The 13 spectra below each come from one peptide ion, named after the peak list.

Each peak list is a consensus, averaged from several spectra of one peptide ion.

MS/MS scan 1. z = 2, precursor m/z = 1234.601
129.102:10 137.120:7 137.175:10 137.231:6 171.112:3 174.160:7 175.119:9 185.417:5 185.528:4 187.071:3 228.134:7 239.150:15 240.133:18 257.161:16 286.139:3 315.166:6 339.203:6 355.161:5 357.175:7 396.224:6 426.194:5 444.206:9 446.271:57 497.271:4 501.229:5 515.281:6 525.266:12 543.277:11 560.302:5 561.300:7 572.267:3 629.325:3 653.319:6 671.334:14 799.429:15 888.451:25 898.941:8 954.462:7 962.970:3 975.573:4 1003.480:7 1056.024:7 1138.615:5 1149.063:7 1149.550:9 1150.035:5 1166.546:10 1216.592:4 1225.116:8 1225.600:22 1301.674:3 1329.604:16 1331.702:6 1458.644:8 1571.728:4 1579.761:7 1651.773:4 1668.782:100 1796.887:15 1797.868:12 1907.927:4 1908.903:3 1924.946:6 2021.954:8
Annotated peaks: 175.119 = y1 +R; 446.271 = y4 +GTL; 561.300 = y5 +N(deam); 888.451 = y8 +NNV; 1003.480 = y9 +D; 1166.546 = y10 +Y; 1329.604 = y11 +Y; 1458.644 = y12 +E; 1571.728 = y13 +L; 1668.782 = y14 +P; 1796.887 = y15 +K; 898.941 = y15++; 1149.550 = y20++; 171.112 = b2 +AV; 228.134 = b3 +G; 357.175 = b4 +E; 444.206 = b5 +S; 543.277 = b6 +V; 954.462 = b17++; 1651.773 = y14-NH3; 1908.903 = y16-NH3; 426.194 = b5-H2O; 525.266 = b6-H2O; 515.281 = a6; 1225.600 = p-H2O++; 187.071 = internal-GE; 286.139 = internal-VGE; 1150.035 = y20++ isotope; 1797.868 = y15 isotope
Candidate: AVGESVQ(deam)KPLEYYDNNVN(deam)GTLR (secure, 99%)
PTMs: deamidation on Q7 and deamidation on N18
Theoretical neutral mass: 2467.1867 Da
Backbone bonds with an ion: 16 of 21

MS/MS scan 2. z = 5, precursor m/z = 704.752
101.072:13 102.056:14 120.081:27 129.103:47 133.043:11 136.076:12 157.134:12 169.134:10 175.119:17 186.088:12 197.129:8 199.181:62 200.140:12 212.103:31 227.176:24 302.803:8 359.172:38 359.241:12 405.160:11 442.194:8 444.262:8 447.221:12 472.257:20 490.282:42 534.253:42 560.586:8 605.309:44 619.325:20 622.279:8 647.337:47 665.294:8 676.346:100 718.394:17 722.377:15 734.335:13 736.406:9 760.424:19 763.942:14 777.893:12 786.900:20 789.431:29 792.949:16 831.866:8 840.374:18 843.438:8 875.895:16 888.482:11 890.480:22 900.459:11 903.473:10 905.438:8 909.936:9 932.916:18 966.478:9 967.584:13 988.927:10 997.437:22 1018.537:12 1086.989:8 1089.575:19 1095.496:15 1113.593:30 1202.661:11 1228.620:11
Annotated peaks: 175.119 = y1 +R; 359.241 = y3 +AL; 490.282 = y4 +M; 605.309 = y5 +D; 676.346 = y6 +A; 789.431 = y7 +I; 890.480 = y8 +T; 1018.537 = y9 +Q; 1089.575 = y10 +A; 1202.661 = y11 +L; 763.942 = y14++ +PVK; 405.160 = b3 +C(cam)PF; 734.335 = b13++; 840.374 = b15++ +PD; 560.586 = b15+++; 875.895 = b16++ +A; 932.916 = b17++ +N; 622.279 = b17+++; 997.437 = b18++ +E; 665.294 = b18+++; 1095.496 = b20++ +PV; 831.866 = b15-NH3++; 988.927 = b18-NH3++; 1086.989 = b20-NH3++; 133.043 = a1; 169.134 = internal-PV-CO; 186.088 = internal-AN; 197.129 = internal-PV; 101.072 = imm. Q; 102.056 = imm. E; 120.081 = imm. F
Candidate: C(cam)PFC(cam)DVAHGRPVAPDANEPVKLAQTIADMALR (secure, 99%)
PTMs: carbamidomethylation on C1 and carbamidomethylation on C4
Theoretical neutral mass: 3518.7221 Da
Backbone bonds with an ion: 17 of 31

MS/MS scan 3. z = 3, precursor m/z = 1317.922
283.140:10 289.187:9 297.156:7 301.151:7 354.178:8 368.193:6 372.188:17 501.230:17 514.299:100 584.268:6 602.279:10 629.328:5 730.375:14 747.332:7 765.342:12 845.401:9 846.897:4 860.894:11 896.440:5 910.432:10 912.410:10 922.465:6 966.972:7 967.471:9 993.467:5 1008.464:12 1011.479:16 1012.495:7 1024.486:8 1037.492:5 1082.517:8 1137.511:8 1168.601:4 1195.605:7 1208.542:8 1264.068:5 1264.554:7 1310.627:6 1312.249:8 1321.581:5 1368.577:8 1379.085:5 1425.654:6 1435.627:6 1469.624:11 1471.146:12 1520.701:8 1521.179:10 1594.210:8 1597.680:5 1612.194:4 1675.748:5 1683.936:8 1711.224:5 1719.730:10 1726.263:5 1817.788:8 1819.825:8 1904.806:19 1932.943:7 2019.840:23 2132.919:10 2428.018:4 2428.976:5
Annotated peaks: 289.187 = y3 +AAK; 514.299 = y5 +PQ; 629.328 = y6 +D; 730.375 = y7 +T; 845.401 = y8 +D; 1008.464 = y9 +Y; 1137.511 = y10 +E; 1208.542 = y11 +A; 1368.577 = y12 +C(cam); 1469.624 = y13 +T; 1597.680 = y14 +Q; 1904.806 = y17 +SGY; 2019.840 = y18 +N(deam); 2132.919 = y19 +I; 1264.068 = y23++; 1321.581 = y24++ +D; 1379.085 = y25++ +D; 1435.627 = y26++ +L; 1471.146 = y27++ +A; 1594.210 = y29++ +FV; 1675.748 = y30++ +Y; 1726.263 = y31++ +T; 301.151 = b3 +DGK; 372.188 = b4 +A; 501.230 = b5 +E; 602.279 = b6 +T; 765.342 = b7 +Y; 912.410 = b8 +F; 1011.479 = b9 +V; 1082.517 = b10 +A; 1195.605 = b11 +L; 1310.627 = b12 +D; 1425.654 = b13 +D; 860.894 = b16++ +TGH; 910.432 = b17++ +V; 1932.943 = b18 +I; 966.972 = b18++; 1024.486 = b19++ +N(deam); 1719.730 = b31++; 283.140 = b3-H2O; 354.178 = b4-H2O; 584.268 = b6-H2O; 747.332 = b7-H2O; 993.467 = b9-H2O; 1711.224 = b31-NH3++; 1312.249 = p-NH3+++; 297.156 = internal-PQA; 368.193 = internal-PQAA; 967.471 = b18++ isotope; 1012.495 = b9 isotope; 1264.554 = y23++ isotope
Candidate: DGKAETYFVALDDTGHVIN(deam)SGYQTC(cam)AEYDTDPQAAK (secure, 99%)
PTMs: deamidation on N19 and carbamidomethylation on C25
Theoretical neutral mass: 3950.7429 Da
Backbone bonds with an ion: 26 of 35

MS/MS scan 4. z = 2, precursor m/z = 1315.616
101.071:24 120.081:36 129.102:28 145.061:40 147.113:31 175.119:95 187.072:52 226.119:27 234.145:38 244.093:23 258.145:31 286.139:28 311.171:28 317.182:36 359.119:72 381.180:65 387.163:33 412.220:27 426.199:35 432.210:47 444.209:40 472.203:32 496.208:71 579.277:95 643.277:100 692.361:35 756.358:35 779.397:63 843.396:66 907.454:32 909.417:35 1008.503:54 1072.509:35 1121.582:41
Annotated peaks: 147.113 = y1 +K; 234.145 = y2 +S; 381.180 = y3 +M(ox); 496.208 = y4 +D; 643.277 = y5 +F; 756.358 = y6 +I; 843.396 = y7 +S; 1072.509 = y9 +TQ; 187.072 = b2 +DA; 359.119 = b4 +N(deam)G; 472.203 = b5 +I; 129.102 = y1-H2O; 317.182 = y3-CH4SO; 432.210 = y4-CH4SO; 579.277 = y5-CH4SO; 692.361 = y6-CH4SO; 779.397 = y7-CH4SO; 907.454 = y8-CH4SO; 1008.503 = y9-CH4SO; 1121.582 = y10-CH4SO; 444.209 = a5; 244.093 = internal-AN(deam)G; 286.139 = internal-N(deam)GI; 387.163 = internal-NSNA; 101.071 = imm. Q; 120.081 = imm. F
Candidate: DAN(deam)GINSNATSASLQLTQSIFDM(ox)SK (probable, 90%)
PTMs: deamidation on N3 and oxidation on M23
Theoretical neutral mass: 2629.2177 Da
Backbone bonds with an ion: 11 of 24

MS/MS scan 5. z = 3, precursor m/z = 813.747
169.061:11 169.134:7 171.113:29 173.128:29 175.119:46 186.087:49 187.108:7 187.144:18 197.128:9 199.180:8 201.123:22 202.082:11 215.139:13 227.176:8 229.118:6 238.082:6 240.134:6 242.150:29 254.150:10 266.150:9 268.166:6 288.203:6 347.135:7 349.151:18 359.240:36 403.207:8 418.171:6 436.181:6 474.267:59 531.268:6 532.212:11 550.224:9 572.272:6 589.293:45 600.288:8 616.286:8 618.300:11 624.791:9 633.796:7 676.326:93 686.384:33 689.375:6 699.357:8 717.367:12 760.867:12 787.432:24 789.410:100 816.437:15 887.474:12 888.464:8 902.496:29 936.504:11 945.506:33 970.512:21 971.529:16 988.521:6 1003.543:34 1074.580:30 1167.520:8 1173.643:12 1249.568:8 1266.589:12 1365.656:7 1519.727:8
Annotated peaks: 175.119 = y1 +R; 288.203 = y2 +L; 359.240 = y3 +A; 474.267 = y4 +D; 589.293 = y5 +N(deam); 676.326 = y6 +S; 789.410 = y7 +L; 902.496 = y8 +I; 1003.543 = y9 +T; 1074.580 = y10 +A; 1173.643 = y11 +V; 945.506 = y19++; 186.087 = b2 +AN; 349.151 = b3 +Y; 436.181 = b4 +S; 550.224 = b5 +N; 1167.520 = b12; 1266.589 = b13 +V; 633.796 = b13++; 1365.656 = b14 +V; 572.272 = y5-NH3; 888.464 = y18-NH3++; 936.504 = y19-H2O++; 169.061 = b2-NH3; 418.171 = b4-H2O; 532.212 = b5-H2O; 1249.568 = b13-NH3; 624.791 = b13-H2O++; 1519.727 = b16-H2O; 760.867 = b16-NH3++; 171.113 = internal-VA; 173.128 = internal-LS-CO; 187.108 = internal-SV; 187.144 = internal-TI-CO; 197.128 = internal-TI-H2O; 199.180 = internal-IL-CO; 201.123 = internal-LS; 202.082 = internal-SN; 215.139 = internal-TI; 227.176 = internal-IL; 266.150 = internal-PPA; 403.207 = internal-PPAH; 531.268 = internal-PPAHGA
Candidate: ANYSNPPAHGASVVATILSN(deam)DALR (secure, 99%)
PTMs: deamidation on N20
Theoretical neutral mass: 2438.2190 Da
Backbone bonds with an ion: 16 of 23

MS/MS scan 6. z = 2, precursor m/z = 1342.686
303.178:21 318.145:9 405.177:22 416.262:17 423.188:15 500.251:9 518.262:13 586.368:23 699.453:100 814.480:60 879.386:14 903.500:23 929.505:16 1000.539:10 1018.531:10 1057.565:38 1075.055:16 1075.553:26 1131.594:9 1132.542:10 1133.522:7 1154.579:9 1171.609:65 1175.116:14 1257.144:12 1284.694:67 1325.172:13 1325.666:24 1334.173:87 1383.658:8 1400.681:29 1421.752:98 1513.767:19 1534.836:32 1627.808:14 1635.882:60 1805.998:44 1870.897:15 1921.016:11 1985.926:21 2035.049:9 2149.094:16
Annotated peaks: 303.178 = y2 +QR; 416.262 = y3 +I; 586.368 = y5 +GL; 699.453 = y6 +L; 814.480 = y7 +D; 929.505 = y8 +D; 1000.539 = y9 +A; 1057.565 = y10 +G; 1171.609 = y11 +N; 1284.694 = y12 +L; 1421.752 = y13 +H; 1534.836 = y14 +L; 1635.882 = y15 +T; 1805.998 = y17 +GI; 903.500 = y17++; 1921.016 = y18 +D; 2035.049 = y19 +N; 2149.094 = y20 +N; 1075.055 = y20++; 1131.594 = y21++ +I; 1175.116 = y22++ +S; 423.188 = b4; 879.386 = b8; 1400.681 = b13; 1513.767 = b14 +L; 1627.808 = b15 +N; 1870.897 = b18 +GAD; 1985.926 = b19 +D; 1154.579 = y11-NH3; 318.145 = b3-H2O; 405.177 = b4-H2O; 518.262 = b5-H2O; 1133.522 = b11-NH3; 1383.658 = b13-NH3; 1334.173 = p-NH3++; 1075.553 = y20++ isotope
Candidate: ATYSINNDGITLHLNGADDLGLIQR (secure, 99%)
PTMs: none
Theoretical neutral mass: 2683.3566 Da
Backbone bonds with an ion: 19 of 24

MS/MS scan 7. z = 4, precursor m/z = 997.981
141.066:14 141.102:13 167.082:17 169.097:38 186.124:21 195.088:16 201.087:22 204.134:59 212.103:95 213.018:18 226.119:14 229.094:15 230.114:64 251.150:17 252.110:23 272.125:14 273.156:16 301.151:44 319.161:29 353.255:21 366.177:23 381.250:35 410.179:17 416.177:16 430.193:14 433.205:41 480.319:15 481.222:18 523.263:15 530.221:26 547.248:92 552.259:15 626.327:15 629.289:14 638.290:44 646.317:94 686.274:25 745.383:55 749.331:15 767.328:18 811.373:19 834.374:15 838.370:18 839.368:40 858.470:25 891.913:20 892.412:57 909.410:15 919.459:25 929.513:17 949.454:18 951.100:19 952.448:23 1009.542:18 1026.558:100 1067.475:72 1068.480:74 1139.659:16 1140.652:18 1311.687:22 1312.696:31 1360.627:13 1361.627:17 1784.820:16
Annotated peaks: 204.134 = y2 +GK; 319.161 = y3 +D; 433.205 = y4 +N; 547.248 = y5 +N; 646.317 = y6 +V; 745.383 = y7 +V; 858.470 = y8 +L; 929.513 = y9 +A; 1026.558 = y10 +P; 1311.687 = y13 +GDL; 230.114 = b3 +ASA; 301.151 = b4 +A; 430.193 = b5 +E; 839.368 = b10; 952.448 = b11 +L; 1067.475 = b12 +D; 186.124 = y2-H2O; 416.177 = y4-NH3; 530.221 = y5-NH3; 629.289 = y6-NH3; 141.066 = b2-H2O; 212.103 = b3-H2O; 638.290 = b14-NH3++; 273.156 = a4; 811.373 = a10; 141.102 = internal-PA-CO; 169.097 = internal-PA; 195.088 = internal-GH; 201.087 = internal-AE; 226.119 = internal-PQ; 229.094 = internal-NN; 251.150 = internal-HL; 252.110 = internal-GGH; 272.125 = internal-AAE; 366.177 = internal-HLD; 381.250 = internal-PALV; 480.319 = internal-PALVV; 1068.480 = b12 isotope; 1312.696 = y13 isotope
Candidate: ASAAESAGGHLDPQN(deam)TGKHEGPEGAGHLGDLPALVVNNDGK (probable, 90%)
PTMs: deamidation on N15
Theoretical neutral mass: 3987.8947 Da
Backbone bonds with an ion: 16 of 40

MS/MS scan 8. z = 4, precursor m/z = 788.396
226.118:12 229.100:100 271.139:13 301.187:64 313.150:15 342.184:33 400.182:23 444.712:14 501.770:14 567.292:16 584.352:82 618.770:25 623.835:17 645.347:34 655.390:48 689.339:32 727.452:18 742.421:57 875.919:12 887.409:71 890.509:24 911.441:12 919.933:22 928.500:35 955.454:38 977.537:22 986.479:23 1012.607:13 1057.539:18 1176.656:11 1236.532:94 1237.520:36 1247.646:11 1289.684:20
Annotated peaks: 584.352 = y5; 655.390 = y6 +A; 742.421 = y7 +S; 928.500 = y8 +W; 1057.539 = y9 +E; 986.479 = y19++; 919.933 = b17++; 955.454 = b18++ +A
Candidate: C(cam)HELALLRDALN(deam)SGDTAALAEWSAPIQAR (probable, 90%)
PTMs: carbamidomethylation on C1 and deamidation on N12
Theoretical neutral mass: 3149.5564 Da
Backbone bonds with an ion: 8 of 28

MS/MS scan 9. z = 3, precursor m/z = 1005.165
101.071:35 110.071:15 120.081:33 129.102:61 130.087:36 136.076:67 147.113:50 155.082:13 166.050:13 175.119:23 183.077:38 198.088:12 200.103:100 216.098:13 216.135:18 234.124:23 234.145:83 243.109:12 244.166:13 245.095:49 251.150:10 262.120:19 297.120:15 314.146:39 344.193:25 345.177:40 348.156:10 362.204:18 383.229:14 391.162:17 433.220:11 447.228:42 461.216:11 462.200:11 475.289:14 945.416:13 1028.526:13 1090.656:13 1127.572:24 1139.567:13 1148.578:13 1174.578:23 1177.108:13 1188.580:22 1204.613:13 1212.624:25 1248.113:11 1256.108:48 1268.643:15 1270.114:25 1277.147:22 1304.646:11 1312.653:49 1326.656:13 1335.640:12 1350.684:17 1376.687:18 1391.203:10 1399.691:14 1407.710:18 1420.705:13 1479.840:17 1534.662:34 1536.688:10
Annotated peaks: 147.113 = y1 +K; 234.145 = y2 +S; 362.204 = y3 +Q; 475.289 = y4 +L; 1479.840 = y13; 1127.572 = y19++; 1177.108 = y20++ +V; 1212.624 = y21++ +A; 1277.147 = y22++ +E; 1350.684 = y23++ +F; 1407.710 = y24++ +N; 200.103 = b2 +AQ; 314.146 = b3 +N; 461.216 = b4 +F; 1534.662 = b13; 1188.580 = b21++; 1270.114 = b22++ +Y; 1326.656 = b23++ +L; 129.102 = y1-H2O; 130.087 = y1-NH3; 216.135 = y2-H2O; 344.193 = y3-H2O; 345.177 = y3-NH3; 1268.643 = y22-NH3++; 183.077 = b2-NH3; 297.120 = b3-NH3; 433.220 = a4; 198.088 = internal-QS-H2O; 216.098 = internal-QS; 234.124 = internal-NF-CO; 243.109 = internal-QN; 262.120 = internal-NF; 348.156 = internal-FEA; 391.162 = internal-NFE; 447.228 = internal-FEAV; 462.200 = internal-NFEA; 101.071 = imm. Q; 120.081 = imm. F; 136.076 = imm. Y
Candidate: AQNFEAVAQYQFDFGLRPSLAYLQSK with a sodium ion in place of a proton (+21.982 Da); the site is not settled (probable, 90%)

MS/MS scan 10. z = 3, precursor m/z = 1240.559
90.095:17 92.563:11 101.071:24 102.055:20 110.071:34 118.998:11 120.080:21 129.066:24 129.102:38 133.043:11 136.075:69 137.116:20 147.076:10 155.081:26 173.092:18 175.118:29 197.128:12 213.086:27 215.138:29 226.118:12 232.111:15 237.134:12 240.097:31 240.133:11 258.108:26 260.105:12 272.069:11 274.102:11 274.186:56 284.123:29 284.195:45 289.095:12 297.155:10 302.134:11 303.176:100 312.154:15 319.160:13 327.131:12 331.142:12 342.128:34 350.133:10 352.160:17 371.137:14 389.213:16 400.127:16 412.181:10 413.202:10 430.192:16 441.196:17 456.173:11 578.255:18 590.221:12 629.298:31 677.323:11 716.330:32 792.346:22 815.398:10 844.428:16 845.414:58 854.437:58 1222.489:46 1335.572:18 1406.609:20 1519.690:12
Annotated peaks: 175.118 = y1 +R; 303.176 = y2 +Q; 629.298 = y5 +PND; 716.330 = y6 +S; 815.398 = y7 +V; 1222.489 = y11; 1335.572 = y12 +I; 1406.609 = y13 +A; 1519.690 = y14 +L; 173.092 = b2 +AT; 302.134 = b3 +E; 430.192 = b4 +Q; 590.221 = b5 +C(cam); 155.081 = b2-H2O; 284.123 = b3-H2O; 412.181 = b4-H2O; 274.102 = internal-TGD; 327.131 = internal-PND; 331.142 = internal-C(cam)VA; 350.133 = internal-YDA; 101.071 = imm. Q; 102.055 = imm. E; 133.043 = imm. C(cam); 136.075 = imm. Y
Candidate: ATEQC(cam)VAETGDVYDALADKYLAIGCSC(cam)VSPNDQR (probable, 90%)
PTMs: carbamidomethylation on C5 and carbamidomethylation on C27
Theoretical neutral mass: 3718.6549 Da
Backbone bonds with an ion: 13 of 33

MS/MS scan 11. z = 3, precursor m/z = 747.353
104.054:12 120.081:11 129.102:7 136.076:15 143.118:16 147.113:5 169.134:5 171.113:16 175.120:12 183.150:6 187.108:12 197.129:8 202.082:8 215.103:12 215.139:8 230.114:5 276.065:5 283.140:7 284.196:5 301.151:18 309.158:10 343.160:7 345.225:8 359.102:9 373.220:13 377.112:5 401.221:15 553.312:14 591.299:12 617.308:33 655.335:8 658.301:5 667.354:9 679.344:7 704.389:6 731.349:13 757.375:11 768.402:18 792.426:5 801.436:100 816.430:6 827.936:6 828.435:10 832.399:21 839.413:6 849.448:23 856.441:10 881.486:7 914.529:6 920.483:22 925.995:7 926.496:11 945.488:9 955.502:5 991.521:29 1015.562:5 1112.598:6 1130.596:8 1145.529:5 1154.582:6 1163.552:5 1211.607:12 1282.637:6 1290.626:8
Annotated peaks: 175.120 = y1 +R; 373.220 = y3 +PT; 617.308 = y5 +PM(ox); 309.158 = y5++; 171.113 = b2 +AV; 284.196 = b3 +I; 816.430 = b8; 1163.552 = b11 +MES; 553.312 = y5-CH4SO; 1145.529 = b11-H2O; 143.118 = a2; 283.140 = internal-ATQ-H2O; 301.151 = internal-ATQ; 104.054 = imm. M
Candidate: AVITATQMMESMITN(deam)PM(ox)PTR (probable, 90%)
PTMs: deamidation on N15 and oxidation on M17
Theoretical neutral mass: 2239.0357 Da
Backbone bonds with an ion: 7 of 19

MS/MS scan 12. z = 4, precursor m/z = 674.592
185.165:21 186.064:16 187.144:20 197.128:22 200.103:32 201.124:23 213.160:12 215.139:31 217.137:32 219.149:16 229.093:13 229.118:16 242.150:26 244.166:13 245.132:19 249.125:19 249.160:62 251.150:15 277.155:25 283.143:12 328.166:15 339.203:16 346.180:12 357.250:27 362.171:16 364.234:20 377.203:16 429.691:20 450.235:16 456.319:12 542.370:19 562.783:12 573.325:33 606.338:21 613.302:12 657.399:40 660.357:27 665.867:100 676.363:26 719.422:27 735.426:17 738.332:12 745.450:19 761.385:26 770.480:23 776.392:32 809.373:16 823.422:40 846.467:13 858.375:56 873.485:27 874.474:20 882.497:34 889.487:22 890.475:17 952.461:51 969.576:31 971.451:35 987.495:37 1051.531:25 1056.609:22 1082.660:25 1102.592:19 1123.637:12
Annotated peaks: 357.250 = y3 +PLK; 542.370 = y5 +GK; 657.399 = y6 +N(deam); 770.480 = y7 +I; 969.576 = y9 +AQ; 1082.660 = y10 +L; 200.103 = b2 +AQ; 738.332 = b7; 809.373 = b8 +A
Candidate: AQAAHQMATC(cam)AMNNILAQIN(deam)GKPLK (probable, 90%)
PTMs: carbamidomethylation on C10 and deamidation on N20
Theoretical neutral mass: 2694.3404 Da
Backbone bonds with an ion: 9 of 24

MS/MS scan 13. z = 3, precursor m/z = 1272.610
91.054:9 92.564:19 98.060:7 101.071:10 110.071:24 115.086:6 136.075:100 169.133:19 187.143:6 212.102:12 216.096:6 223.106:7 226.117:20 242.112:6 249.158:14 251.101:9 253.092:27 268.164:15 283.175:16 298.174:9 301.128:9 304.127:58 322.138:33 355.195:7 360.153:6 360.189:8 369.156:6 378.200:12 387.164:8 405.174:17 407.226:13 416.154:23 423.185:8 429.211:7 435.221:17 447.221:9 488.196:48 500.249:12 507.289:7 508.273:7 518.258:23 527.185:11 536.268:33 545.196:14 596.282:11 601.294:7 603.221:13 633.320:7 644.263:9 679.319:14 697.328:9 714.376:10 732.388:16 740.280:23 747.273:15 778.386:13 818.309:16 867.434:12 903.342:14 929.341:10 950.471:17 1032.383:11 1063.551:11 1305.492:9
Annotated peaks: 488.196 = y4; 603.221 = y5 +D; 740.280 = y6 +H; 903.342 = y7 +Y; 1032.383 = y8 +E; 1305.492 = y11 +ACV; 322.138 = b3 +ASY; 435.221 = b4 +I; 536.268 = b5 +T; 633.320 = b6 +P; 732.388 = b7 +V; 304.127 = b3-H2O; 518.258 = b5-H2O; 714.376 = b7-H2O; 407.226 = a4; 508.273 = a5; 212.102 = internal-PGG; 216.096 = internal-NT; 223.106 = internal-SY-CO; 226.117 = internal-PQ; 251.101 = internal-SY; 253.092 = internal-HD; 298.174 = internal-TPV; 301.128 = internal-YH; 360.189 = internal-YIT-H2O; 378.200 = internal-YIT; 387.164 = internal-GPMT; 416.154 = internal-YHD; 429.211 = internal-PMTV; 500.249 = internal-PMTVA; 507.289 = internal-PVPGGV; 545.196 = internal-EYHD; 601.294 = internal-PMTVAT; 101.071 = imm. Q; 110.071 = imm. H; 136.075 = imm. Y
Candidate: ASYITPVPGGVGPMTVATLIENTLQACVEYHDPQDE (probable, 90%)
PTMs: none
Theoretical neutral mass: 3814.8070 Da
Backbone bonds with an ion: 11 of 35

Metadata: The biological material was derived from Escherichia coli. The technique used to fragment the peptides was HCD.